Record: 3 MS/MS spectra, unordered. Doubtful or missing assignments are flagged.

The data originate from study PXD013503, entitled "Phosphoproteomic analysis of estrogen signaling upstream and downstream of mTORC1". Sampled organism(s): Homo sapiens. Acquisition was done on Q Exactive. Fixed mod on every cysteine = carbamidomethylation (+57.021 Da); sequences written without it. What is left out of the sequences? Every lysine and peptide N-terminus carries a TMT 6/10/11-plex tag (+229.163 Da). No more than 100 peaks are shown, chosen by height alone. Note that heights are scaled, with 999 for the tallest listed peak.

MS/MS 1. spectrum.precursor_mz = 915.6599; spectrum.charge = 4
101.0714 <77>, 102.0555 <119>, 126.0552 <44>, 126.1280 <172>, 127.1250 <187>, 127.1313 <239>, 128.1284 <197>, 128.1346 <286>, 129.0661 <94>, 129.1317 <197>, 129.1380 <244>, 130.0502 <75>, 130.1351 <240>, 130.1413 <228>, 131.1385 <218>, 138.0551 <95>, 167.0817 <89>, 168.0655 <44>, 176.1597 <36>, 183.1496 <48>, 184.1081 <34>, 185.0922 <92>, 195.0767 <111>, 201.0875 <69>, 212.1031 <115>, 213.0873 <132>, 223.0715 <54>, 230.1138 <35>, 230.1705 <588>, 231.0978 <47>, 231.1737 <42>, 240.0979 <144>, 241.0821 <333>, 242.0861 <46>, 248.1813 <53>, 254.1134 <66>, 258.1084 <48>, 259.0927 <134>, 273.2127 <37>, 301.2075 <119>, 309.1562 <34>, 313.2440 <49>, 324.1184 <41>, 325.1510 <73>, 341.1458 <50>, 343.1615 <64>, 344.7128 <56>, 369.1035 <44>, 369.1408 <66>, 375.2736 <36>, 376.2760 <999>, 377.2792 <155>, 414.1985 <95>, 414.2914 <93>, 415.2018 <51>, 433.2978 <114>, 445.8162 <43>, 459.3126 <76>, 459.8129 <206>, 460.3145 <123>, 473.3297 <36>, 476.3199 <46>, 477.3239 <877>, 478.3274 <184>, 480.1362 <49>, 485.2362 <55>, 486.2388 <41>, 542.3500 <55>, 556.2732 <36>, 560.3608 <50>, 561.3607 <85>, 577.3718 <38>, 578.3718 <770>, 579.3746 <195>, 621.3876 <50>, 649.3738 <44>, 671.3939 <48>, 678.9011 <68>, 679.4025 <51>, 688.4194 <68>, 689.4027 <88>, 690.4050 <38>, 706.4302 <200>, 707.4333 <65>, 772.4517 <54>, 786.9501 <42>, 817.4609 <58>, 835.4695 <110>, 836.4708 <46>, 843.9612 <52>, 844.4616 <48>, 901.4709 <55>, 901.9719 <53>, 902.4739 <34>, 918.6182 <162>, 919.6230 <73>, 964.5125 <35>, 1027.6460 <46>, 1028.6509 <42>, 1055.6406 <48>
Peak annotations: none made
Assignment: no confident match
Observed mass: 3658.610 Da

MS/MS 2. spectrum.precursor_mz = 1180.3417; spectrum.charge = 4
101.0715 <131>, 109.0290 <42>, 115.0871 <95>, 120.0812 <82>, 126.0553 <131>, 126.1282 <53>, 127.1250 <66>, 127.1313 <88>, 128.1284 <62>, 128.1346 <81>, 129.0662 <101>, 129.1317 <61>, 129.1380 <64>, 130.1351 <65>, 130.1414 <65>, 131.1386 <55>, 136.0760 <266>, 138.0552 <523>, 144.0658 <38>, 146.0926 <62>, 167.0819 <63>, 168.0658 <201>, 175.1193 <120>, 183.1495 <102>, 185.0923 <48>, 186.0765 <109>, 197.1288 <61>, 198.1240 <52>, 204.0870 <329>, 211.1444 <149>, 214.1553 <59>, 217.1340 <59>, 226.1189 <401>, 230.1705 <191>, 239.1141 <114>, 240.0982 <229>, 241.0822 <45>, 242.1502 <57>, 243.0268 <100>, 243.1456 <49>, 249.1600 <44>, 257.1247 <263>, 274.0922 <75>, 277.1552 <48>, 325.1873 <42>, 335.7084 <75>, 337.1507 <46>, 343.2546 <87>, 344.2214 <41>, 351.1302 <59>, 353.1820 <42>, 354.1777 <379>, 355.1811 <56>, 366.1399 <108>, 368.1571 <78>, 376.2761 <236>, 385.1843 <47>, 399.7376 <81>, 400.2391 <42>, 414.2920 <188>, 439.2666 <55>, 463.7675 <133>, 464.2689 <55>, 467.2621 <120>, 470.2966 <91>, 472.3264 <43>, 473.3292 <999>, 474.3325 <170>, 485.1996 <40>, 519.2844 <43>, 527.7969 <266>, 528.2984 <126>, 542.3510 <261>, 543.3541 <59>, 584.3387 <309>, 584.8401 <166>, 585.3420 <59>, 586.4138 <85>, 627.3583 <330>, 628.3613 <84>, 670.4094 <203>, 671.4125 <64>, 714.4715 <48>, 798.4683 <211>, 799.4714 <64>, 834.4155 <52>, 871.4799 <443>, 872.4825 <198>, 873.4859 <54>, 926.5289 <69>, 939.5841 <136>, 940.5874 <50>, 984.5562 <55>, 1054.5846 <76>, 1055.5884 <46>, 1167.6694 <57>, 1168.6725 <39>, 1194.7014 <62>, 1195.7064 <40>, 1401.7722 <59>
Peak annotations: none made
Assignment: not identified
Observed mass: 4717.338 Da

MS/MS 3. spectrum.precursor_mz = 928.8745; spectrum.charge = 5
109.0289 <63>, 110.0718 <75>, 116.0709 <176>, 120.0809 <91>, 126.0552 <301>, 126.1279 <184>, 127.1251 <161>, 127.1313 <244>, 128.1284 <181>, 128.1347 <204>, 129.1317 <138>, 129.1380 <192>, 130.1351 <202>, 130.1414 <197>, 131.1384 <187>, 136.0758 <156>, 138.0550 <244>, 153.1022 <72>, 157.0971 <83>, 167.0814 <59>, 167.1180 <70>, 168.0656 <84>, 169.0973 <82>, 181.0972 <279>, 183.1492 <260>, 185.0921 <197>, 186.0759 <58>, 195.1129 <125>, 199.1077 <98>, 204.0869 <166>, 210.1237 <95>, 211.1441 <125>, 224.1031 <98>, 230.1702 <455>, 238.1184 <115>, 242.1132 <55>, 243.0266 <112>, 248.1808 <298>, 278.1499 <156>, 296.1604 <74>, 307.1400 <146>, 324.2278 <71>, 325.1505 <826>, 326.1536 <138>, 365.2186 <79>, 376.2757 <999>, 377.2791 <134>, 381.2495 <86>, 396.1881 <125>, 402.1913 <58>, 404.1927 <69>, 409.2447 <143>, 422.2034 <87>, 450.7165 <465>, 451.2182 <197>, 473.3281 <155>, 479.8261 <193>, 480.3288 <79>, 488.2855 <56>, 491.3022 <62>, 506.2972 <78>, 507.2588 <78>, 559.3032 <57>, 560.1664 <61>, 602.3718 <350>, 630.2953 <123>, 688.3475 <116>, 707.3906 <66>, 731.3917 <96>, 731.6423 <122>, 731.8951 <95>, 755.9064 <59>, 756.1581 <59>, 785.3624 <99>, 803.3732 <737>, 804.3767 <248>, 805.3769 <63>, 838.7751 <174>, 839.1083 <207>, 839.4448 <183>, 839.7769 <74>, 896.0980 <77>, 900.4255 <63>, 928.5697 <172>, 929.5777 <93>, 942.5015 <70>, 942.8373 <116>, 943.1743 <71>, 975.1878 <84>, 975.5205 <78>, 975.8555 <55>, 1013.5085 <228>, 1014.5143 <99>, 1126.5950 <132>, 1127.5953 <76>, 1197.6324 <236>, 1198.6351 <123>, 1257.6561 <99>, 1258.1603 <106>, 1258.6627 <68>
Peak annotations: none made
Assignment: unassigned
Observed mass: 4639.336 Da